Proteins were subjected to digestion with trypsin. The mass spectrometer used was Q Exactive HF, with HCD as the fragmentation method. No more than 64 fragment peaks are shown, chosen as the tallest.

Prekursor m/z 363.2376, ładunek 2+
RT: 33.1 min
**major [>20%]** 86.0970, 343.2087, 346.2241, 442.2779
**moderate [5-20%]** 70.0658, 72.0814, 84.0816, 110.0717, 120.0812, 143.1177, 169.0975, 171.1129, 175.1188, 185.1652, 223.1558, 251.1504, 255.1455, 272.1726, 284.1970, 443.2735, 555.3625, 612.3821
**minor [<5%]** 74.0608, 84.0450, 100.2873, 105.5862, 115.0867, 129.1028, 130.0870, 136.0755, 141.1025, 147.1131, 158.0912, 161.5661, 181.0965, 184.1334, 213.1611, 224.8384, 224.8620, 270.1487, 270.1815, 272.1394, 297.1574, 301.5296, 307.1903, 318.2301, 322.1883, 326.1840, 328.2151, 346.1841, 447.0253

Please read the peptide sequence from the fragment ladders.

Precursor m/z 363.2376 at 2+ works out to 724.461 Da neutral mass.

y series (read from the C-terminus; start 19.018, water plus a proton):
y1 175.1188: +156.1010 = R
y2 272.1726: +97.0538 = P
y3 343.2087: +71.0361 = A
y4 442.2779: +99.0692 = V
y5 555.3625: +113.0846 = L/I
y6 612.3821: +57.0196 = G
From the last y ion to the intact peptide (MH+): 113.09 = L/I

Start at 1.007 (a proton) and follow the b series from the N-terminus:
b2 171.1129: +170.1056 = possibly A + V, or G + L/I (order not shown)
b3 284.1970: +113.0841 = L/I

Match = LGLVAPR, mass (calc.) = 724.460 Da. Note that the steps do not separate L from I.

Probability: 0.99
Interpreted peaks: immonium P (70.0658), immonium V (72.0814), immonium L/I (86.0970), internal AP-CO (141.1025), a2 (143.1177), y1-NH3 (158.0912), internal AP (169.0975), b2 (171.1129), y1 (175.1188), internal LV-CO (185.1652), internal LV (213.1611), y2-NH3 (255.1455), internal GLV (270.1815), y2 (272.1726), b3 (284.1970), y3-NH3 (326.1840), y3 (343.2087), y4 (442.2779), y5 (555.3625), y6 (612.3821)